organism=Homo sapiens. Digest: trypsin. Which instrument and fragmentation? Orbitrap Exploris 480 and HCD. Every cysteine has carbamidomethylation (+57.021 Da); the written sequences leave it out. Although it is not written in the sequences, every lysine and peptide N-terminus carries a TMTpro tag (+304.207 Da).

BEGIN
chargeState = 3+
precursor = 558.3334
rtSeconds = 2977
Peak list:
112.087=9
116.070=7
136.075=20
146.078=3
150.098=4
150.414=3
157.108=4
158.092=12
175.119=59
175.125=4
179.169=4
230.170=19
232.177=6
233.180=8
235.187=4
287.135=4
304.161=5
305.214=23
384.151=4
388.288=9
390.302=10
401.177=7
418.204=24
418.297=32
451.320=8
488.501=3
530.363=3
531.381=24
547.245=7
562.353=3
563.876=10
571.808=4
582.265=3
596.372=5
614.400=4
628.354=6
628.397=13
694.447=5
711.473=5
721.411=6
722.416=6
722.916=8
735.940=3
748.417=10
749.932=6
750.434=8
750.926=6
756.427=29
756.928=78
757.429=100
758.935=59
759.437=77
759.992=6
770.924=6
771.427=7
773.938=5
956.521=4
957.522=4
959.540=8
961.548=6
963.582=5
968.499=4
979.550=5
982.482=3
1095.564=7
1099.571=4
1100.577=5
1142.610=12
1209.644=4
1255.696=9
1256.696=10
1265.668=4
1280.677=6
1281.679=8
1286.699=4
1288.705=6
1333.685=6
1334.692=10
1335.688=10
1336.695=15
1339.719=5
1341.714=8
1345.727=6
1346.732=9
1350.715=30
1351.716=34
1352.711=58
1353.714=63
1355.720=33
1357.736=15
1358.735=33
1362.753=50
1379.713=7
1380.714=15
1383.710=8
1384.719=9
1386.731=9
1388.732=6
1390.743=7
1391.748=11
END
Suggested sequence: IIYKENER [0.99]
PTMs: only the fixed ones; Calculated mass: 1671.9805 Da; Cleavages seen: 7 of 7; Protein: Complement factor H (CFH, P08603); Residues: 225-232; Stretches of unproven order: none
Assignments: 175.119 [y1], 304.161 [y2], 418.204 [y3], 547.245 [y4], 979.550 [y5], 1142.610 [y6], 571.808 [y6++], 1255.696 [y7], 628.354 [y7++], 418.297 [b1], 531.381 [b2], 694.447 [b3], 563.876 [b4++], 628.397 [b5++], 157.108 [y1-H2O], 158.092 [y1-NH3], 287.135 [y2-NH3], 401.177 [y3-NH3], 390.302 [a1], 112.087 [Imm-R-NH3], 136.075 [Imm-Y], 305.214 [intact tag], 1256.696 [y7 iso1]